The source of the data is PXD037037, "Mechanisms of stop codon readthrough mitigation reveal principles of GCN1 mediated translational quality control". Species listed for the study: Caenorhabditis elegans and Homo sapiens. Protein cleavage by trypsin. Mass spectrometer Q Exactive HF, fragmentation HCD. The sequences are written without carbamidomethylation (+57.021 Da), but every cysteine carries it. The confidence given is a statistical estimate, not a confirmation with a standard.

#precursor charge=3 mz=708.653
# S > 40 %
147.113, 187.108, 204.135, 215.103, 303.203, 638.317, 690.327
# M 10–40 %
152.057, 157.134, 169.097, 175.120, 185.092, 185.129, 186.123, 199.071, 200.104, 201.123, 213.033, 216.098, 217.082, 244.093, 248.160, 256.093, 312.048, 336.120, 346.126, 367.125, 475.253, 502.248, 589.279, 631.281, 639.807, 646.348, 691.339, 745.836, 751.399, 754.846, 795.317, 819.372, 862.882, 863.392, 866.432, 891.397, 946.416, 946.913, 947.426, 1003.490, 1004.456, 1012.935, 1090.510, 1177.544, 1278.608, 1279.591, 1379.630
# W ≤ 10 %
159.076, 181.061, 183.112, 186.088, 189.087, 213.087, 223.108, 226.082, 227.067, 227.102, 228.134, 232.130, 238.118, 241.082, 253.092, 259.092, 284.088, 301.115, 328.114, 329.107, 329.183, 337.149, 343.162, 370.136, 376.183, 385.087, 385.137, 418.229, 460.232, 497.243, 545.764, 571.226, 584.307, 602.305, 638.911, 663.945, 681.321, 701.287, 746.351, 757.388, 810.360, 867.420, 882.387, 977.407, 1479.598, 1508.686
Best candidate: VDQGSEETTSSHDIYGDVGK, 99%
Chemical formula: C87H134N24O38; Calculated mass: 2122.9291 Da; Share of listed intensity explained: 65%; Bond coverage: 19 of 19; Organism: Caenorhabditis elegans; Observed mass: 2122.937 Da
Assigned peaks: [(147.113, "y1"), (186.088, "internal-QG"), (186.123, "y2-H2O"), (187.108, "a2"), (189.087, "internal-TS"), (199.071, "internal-SE-H2O"), (204.135, "y2"), (215.103, "b2"), (216.098, "internal-DQ-CO"), (217.082, "internal-SE"), (241.082, "internal-EE-H2O"), (244.093, "internal-DQ"), (253.092, "internal-HD"), (259.092, "internal-EE"), (301.115, "internal-DQG"), (303.203, "y3"), (328.114, "internal-SEE-H2O"), (336.120, "internal-YGD"), (343.162, "b3"), (346.126, "internal-SEE"), (418.229, "y4"), (475.253, "y5"), (502.248, "y9^2"), (545.764, "y10^2"), (589.279, "y11^2"), (631.281, "y12-NH3^2"), (638.317, "y6"), (639.807, "y12^2"), (681.321, "y13-H2O^2"), (690.327, "y13^2"), (745.836, "y14-H2O^2"), (751.399, "y7"), (754.846, "y14^2"), (810.360, "y15-H2O^2"), (819.372, "y15^2"), (862.882, "y16^2"), (866.432, "y8"), (882.387, "y17-H2O^2"), (891.397, "y17^2"), (946.416, "y18-H2O^2"), (946.913, "y18-NH3^2"), (1003.490, "y9"), (1012.935, "y19^2"), (1090.510, "y10"), (1177.544, "y11"), (1278.608, "y12"), (1379.630, "y13"), (1508.686, "y14")]